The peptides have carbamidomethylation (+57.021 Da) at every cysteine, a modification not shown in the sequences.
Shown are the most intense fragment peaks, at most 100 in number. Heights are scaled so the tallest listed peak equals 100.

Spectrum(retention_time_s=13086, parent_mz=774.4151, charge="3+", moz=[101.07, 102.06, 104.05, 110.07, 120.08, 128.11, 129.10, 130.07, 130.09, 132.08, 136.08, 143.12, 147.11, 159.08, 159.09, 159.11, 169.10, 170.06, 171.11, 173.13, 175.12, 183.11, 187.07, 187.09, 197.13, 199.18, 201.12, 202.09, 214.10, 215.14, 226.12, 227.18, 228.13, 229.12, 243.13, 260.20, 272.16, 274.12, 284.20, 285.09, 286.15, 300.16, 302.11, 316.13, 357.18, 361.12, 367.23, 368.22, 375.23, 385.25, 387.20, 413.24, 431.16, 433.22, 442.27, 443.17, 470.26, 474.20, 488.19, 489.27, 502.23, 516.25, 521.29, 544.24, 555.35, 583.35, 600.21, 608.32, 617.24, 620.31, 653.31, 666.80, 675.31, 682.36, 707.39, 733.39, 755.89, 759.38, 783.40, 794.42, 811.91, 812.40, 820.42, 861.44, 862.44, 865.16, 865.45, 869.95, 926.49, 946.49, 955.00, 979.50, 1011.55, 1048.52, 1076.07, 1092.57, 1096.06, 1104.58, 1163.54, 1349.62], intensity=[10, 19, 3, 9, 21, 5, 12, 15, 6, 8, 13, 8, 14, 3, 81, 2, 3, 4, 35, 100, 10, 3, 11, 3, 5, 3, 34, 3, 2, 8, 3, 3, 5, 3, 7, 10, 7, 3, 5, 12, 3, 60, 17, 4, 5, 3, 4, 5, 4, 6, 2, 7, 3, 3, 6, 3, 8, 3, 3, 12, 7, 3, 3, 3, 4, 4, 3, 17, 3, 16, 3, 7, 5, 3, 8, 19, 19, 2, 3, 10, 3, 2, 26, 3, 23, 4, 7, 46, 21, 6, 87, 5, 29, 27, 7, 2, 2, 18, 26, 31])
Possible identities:
* LGELGLVEFRDLNASVSAFQR (prob. 0.99)
Modifications: none | Elemental formula: C103H165N29O32 | Theoretical neutral mass: 2320.2175 Da | Matched intensity: 49% | Cleavages seen: 16 of 20 | Organism: Homo sapiens
Annotation:
101.07: imm Q
102.06: imm E
120.08: imm F
143.12: a2
159.08: internal AS
171.11: b2
175.12: y1
187.07: internal GE
215.14: internal EL-CO
228.13: internal LN
229.12: internal VE
243.13: internal EL
272.16: a3
284.20: internal LGL
286.15: y2-NH3
300.16: b3
357.18: internal GELG
385.25: a4
413.24: b4
433.22: y3-NH3
442.27: a5
470.26: b5
521.29: y4
555.35: a6
583.35: b6
608.32: y5
682.36: y12++
707.39: y6
755.89: y13++
794.42: y7
811.91: y14-NH3++
820.42: y14++
861.44: y15-NH3++
865.45: y8
869.95: y15++
926.49: y16++
946.49: y17-NH3++
955.00: y17++
979.50: y9
1011.55: y18++
1076.07: y19++
1096.06: y20-NH3++
1104.58: y20++
Probably mixed in: TVWDWELMNDIK, charge 2, m/z 775.37; its peaks: y1 147.11, b2 201.12, y2 260.20, y3 375.23, b3 387.20, y4 489.27, b4 502.23, y5 620.31, y6 733.39, y7 862.44, y8 1048.52, y9 1163.54, y10 1349.62

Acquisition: Sample species: Homo sapiens. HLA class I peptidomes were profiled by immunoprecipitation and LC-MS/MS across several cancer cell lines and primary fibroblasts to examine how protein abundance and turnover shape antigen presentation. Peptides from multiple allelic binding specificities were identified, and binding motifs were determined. The sample: material: cells; extract: HLA class I bound peptides (immunoprecipitation); fraction: SCX fraction 3. Fragmentation by HCD.